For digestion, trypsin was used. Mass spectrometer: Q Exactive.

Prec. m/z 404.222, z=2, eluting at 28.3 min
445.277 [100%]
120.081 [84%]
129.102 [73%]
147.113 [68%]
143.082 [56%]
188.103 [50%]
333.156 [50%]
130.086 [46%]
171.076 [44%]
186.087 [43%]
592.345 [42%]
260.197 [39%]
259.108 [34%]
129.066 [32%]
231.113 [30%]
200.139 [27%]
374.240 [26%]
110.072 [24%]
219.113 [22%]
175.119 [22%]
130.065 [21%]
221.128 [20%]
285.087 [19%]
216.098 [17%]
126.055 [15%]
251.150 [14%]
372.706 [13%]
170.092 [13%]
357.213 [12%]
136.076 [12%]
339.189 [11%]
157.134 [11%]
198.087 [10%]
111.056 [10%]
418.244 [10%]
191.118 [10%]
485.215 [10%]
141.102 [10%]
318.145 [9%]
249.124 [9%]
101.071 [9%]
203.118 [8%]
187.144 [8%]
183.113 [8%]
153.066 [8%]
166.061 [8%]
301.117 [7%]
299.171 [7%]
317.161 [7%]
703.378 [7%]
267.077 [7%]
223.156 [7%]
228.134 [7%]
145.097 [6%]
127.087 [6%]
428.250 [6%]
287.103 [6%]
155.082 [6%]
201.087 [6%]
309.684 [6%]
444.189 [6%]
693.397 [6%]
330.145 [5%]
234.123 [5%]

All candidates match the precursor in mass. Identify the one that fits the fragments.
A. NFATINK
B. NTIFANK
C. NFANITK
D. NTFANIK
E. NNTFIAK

D fits best.

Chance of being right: 99%
Fragment annotation:
| m/z | ion |
|---|---|
| 120.081 | immonium F |
| 129.102 | y1-H2O |
| 130.086 | y1-NH3 |
| 147.113 | y1 |
| 188.103 | a2 |
| 198.087 | b2-H2O |
| 216.098 | b2 |
| 260.197 | y2 |
| 299.171 | int ANI |
| 333.156 | int FAN |
| 357.213 | y3-NH3 |
| 374.240 | y3 |
| 428.250 | y4-NH3 |
| 445.277 | y4 |
| 592.345 | y5 |
| 693.397 | y6 |